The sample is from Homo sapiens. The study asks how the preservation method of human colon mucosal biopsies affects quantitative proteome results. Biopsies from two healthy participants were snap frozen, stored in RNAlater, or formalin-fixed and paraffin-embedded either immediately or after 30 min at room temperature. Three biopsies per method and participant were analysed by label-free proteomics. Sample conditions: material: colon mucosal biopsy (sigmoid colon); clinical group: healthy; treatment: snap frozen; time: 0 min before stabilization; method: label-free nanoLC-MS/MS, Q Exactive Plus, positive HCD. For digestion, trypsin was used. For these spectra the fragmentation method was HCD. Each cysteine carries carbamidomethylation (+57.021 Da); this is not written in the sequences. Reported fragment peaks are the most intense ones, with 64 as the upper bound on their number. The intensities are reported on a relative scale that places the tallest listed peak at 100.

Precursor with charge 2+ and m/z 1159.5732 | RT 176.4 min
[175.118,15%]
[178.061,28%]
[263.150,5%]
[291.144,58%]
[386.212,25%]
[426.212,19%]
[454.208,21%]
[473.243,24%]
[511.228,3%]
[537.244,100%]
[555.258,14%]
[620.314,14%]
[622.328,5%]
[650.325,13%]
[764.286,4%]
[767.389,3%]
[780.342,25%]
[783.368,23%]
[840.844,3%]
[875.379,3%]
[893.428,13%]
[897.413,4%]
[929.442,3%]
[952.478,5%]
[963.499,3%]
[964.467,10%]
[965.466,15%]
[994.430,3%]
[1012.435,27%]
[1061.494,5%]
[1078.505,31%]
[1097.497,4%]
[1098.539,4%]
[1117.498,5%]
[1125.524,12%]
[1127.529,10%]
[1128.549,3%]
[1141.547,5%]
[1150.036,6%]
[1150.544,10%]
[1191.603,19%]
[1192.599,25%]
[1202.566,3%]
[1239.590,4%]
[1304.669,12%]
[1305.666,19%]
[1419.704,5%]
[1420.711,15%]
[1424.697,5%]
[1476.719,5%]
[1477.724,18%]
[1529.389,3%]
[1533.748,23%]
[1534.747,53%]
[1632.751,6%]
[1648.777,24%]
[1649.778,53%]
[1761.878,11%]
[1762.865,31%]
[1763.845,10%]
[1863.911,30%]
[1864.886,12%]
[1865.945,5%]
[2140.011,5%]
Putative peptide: (ac)-HLYTLDGGDIINALCFSPNR
Probability correct: 0.90
Modified residues: acetylation on the N-terminus
Formula: C102H156N28O32S
Explained intensity: 35%
Bond coverage: 15 of 19
Organism: Homo sapiens
Order taken from the database: H1-T4, P18-N19
Peaks accounted for: y(9) = 1078.51 | y(10) isotope = 1192.60 | y(6) = 780.34 | y(3) = 386.21 | y(15) = 1648.78 | y(4) = 473.24 | y(14) = 1533.75 | y(10) = 1191.60 | y(11) isotope = 1305.67 | y(1) = 175.12 | b(10)-H2O 2+ = 555.26 | y(5) = 620.31 | y(7) = 893.43 | y(11) = 1304.67 | y(16) = 1761.88 | y(8) = 964.47 | b(10) = 1127.53 | p-H2O 2+ = 1150.54 | y(12) = 1419.70 | y(13) = 1476.72 | y(9)-NH3 = 1061.49 | y(14) 2+ = 767.39